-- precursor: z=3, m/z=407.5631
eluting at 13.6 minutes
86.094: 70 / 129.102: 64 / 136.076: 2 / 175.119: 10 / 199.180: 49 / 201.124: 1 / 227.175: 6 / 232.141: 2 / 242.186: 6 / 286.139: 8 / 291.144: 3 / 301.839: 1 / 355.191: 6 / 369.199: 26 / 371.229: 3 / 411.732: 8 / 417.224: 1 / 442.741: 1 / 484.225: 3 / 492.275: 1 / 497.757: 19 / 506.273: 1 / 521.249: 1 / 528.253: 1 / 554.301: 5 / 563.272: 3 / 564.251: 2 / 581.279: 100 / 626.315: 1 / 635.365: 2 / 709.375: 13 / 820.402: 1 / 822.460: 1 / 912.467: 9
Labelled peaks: 175.12 y1 +R, 369.20 y3 +GH, 484.23 y4 +D, 581.28 y5 +P, 291.14 y5²⁺, 709.38 y6 +K, 355.19 y6²⁺, 822.46 y7 +I, 411.73 y7²⁺, 497.76 y9²⁺ +GD, 554.30 y10²⁺ +I, 227.18 b2 +LI, 563.27 y5-H2O, 564.25 y5-NH3, 199.18 a2, 242.19 IK internal, 286.14 IGD internal
Peptide matches:
1) LIGDIKPDGHR (confident, 99%)
Molecular formula: C53H89N17O16
Monoisotopic mass: 1219.6673 Da
Precursor error: +0.1 ppm
Explained intensity: 62%
Bond coverage: 8 of 10
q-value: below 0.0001
From protein: Nucleoporin-interacting protein NIC96 (SMACR_02409, A0A8S8ZKL7)
Position in protein: 886-896
Protein's organism: Sordaria macrospora
Residues whose order the peaks leave open: G3-D4, G9-H10

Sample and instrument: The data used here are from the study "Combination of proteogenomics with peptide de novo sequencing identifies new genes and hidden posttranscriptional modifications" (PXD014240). Organism: Sordaria macrospora. Experimental condition: strain: R19027 (wild type); genotype: wild type; genome: PRJNA391581; material: mycelium; time: 7 days; medium: BMM liquid medium; method: trypsin digestion, pH 8. The proteins had been digested by trypsin.